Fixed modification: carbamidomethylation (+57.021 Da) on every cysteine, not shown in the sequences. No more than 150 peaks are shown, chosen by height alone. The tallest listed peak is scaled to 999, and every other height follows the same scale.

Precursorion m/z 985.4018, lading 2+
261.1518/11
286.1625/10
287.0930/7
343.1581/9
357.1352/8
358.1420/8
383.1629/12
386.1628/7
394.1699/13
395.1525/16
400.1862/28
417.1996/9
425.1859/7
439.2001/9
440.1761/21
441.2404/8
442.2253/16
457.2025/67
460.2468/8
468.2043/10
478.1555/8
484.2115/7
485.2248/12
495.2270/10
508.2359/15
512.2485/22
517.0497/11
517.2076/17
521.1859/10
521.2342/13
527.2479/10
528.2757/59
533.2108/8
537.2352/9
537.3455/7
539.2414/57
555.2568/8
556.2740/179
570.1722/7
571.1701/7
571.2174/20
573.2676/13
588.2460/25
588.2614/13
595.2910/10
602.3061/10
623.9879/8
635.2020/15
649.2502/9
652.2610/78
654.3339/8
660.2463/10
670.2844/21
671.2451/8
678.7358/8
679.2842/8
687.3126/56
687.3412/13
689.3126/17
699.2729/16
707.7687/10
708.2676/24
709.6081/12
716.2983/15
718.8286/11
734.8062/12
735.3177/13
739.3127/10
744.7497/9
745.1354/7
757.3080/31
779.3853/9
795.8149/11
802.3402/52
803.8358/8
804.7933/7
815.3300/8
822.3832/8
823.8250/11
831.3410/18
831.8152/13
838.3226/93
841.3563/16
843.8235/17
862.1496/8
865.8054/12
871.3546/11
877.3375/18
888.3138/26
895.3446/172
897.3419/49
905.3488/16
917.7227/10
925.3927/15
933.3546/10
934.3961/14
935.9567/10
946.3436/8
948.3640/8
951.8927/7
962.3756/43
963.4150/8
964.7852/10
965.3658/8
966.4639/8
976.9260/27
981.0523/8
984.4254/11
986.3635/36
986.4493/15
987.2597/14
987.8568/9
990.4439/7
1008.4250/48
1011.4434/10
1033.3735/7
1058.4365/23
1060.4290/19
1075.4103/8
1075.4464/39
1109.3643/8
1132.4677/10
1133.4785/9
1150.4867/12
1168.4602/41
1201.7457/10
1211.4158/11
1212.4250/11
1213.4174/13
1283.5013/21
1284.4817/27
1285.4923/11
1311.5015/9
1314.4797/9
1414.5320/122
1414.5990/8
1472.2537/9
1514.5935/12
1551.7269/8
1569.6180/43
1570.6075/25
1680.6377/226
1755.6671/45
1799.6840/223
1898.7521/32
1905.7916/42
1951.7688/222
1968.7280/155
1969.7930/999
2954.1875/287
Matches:
1) AVNDGVMDCLGGEDEM(ox)NK [99%]
PTMs: oxidation on M16
Molecular formula: C76H124N22O33S3
Explained intensity: 52%
Backbone bonds with an ion: 13 of 17
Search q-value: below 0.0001
Protein match: trypsin (CFI, A0A673W3Y2)
Residues: 347-364
Interpreted peaks:
mz,ion
261.15,y2
383.16,b4-NH3
400.19,b4
439.20,b5-H2O
440.18,b5-NH3
457.20,b5
528.28,a6
537.24,y4
539.24,b6-NH3
556.27,b6
588.26,y5-CH4SO
652.26,y5
670.28,b7-NH3
687.31,b7
707.77,y12^2+
757.31,y13^2+
802.34,b8
838.32,y7
877.34,y8-H2O
895.34,y8
962.38,b9
1008.43,y9
1058.44,b10-NH3
1075.45,b10
1132.47,b11
1133.48,b11 isotope
1168.46,y10
1283.50,y11
1414.53,y12
1799.68,y16
1898.75,y17
1969.79,precursor

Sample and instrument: Proteolysis: trypsin. Instrument for these spectra: timsTOF Pro.